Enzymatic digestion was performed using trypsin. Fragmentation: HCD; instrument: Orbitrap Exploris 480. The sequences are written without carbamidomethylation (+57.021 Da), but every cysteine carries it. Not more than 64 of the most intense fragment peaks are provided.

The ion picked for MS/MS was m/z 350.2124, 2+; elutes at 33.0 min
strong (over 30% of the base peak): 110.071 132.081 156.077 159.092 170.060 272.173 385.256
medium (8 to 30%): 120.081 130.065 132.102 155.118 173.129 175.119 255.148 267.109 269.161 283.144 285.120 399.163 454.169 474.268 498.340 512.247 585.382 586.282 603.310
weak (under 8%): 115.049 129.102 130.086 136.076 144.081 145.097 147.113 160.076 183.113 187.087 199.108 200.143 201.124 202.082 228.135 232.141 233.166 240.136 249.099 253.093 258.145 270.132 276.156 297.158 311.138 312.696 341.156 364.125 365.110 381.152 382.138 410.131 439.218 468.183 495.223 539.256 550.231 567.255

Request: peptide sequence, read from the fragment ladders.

Neutral precursor mass: 698.410 Da, from m/z 350.2124 at charge 2+.

y series, reading in from the C-terminus, initial value water plus a proton (19.018):
y1 175.119: +156.101 = R
y2 272.173: +97.054 = P
y3 385.256: +113.083 = L/I
y4 498.340: +113.084 = L/I
From: last y ion; to: whole peptide (MH+); difference: 201.08 = possibly N + S

For the b series, read from the N-terminus and start from a proton (1.007):
b? 115.049: +114.042 = perhaps N, or G + G
b? 202.082: +87.033 = S

Together the steps give <gap 114.042>SLLPR, with each open stretch written as its mass. L stands for leucine or isoleucine, which have the same mass.

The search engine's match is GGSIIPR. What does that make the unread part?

GG accounts for the 114.042 gap (calc. 114.043).
Total: 698.408 Da calculated, 698.410 Da from the precursor.

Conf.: near certain
Ions assigned:
ion	m/z
b2	115.049
y1	175.119
b3	202.082
y2-NH3	255.148
y2	272.173
b4-H2O	297.158
y6-H2O++	312.696
y3	385.256
y4	498.340